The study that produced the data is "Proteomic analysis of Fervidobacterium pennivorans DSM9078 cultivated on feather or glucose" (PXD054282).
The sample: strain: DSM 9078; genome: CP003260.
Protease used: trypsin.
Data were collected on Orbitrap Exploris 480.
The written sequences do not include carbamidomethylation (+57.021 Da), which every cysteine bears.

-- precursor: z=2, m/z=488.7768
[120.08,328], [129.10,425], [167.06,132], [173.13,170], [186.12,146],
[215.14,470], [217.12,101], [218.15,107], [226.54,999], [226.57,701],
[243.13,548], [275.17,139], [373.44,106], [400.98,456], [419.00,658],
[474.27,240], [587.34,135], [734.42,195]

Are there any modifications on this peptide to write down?
No modification to report.

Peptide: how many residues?
A total of 10 residues.

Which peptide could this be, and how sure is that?
LEFLGAAGKA [99%]

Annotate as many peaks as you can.
- y2, 218.15
- y3, 275.17
- y6, 474.27
- y7, 587.34
- y8, 734.42
- b2, 243.13
- a2, 215.14
- imm F, 120.08

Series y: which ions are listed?
y2, y3, y6, y7 and y8.

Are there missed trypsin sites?
After K9; 1 in total.

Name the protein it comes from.
Fructose-1,6-bisphosphate aldolase, class II (Ferpe_0489, H9UAT4), residues 302 to 311.

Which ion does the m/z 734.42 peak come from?
What appears at m/z 734.42 is y8, namely the last 8 residues (FLGAAGKA), charge 1+.